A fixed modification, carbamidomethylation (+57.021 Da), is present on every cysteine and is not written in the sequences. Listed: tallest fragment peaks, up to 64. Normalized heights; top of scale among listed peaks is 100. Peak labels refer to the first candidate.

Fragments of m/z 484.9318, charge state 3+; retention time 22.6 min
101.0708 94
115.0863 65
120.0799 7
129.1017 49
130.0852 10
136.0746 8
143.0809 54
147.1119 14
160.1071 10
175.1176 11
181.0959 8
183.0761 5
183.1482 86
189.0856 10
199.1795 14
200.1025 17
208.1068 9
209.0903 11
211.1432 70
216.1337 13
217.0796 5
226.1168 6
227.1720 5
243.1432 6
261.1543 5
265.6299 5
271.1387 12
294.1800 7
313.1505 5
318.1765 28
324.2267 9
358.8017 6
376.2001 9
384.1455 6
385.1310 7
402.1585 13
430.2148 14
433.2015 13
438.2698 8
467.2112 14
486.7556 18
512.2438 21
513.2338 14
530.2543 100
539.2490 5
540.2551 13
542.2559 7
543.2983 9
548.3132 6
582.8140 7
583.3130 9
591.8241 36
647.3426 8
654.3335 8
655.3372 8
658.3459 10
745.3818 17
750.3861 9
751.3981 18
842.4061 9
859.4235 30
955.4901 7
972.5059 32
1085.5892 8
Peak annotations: 101.0708: Imm-Q | 115.0863: a2 | 129.1017: y1-H2O | 130.0852: y1-NH3 | 143.0809: b2 | 147.1119: y1 | 183.1482: int(PL-CO) | 199.1795: int(LL-CO) | 200.1025: int(AQ) | 211.1432: int(PL) | 216.1337: int(SK) | 226.1168: int(QP) | 227.1720: int(LL) | 243.1432: a3 | 261.1543: y2 | 265.6299: y5++ | 271.1387: b3 | 318.1765: y3 | 324.2267: int(PLL) | 430.2148: y8++ | 433.2015: y4 | 438.2698: int(PLLN) | 486.7556: y9++ | 530.2543: y5 | 543.2983: y10++ | 582.8140: y11-H2O++ | 583.3130: y11-NH3++ | 591.8241: y11++ | 647.3426: y12-NH3++ | 658.3459: y6 | 745.3818: y7 | 859.4235: y8 | 972.5059: y9 | 1085.5892: y10
Sequence: AAQPLLNSKPN[Deamidated]GNK - near certain, 98%
Molecular formula: C62H105N19O21; Calculated monoisotopic mass: 1451.7732 Da; Error: +0.2 ppm

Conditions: Protease used: trypsin. Note that the instrument was Q Exactive HF-X.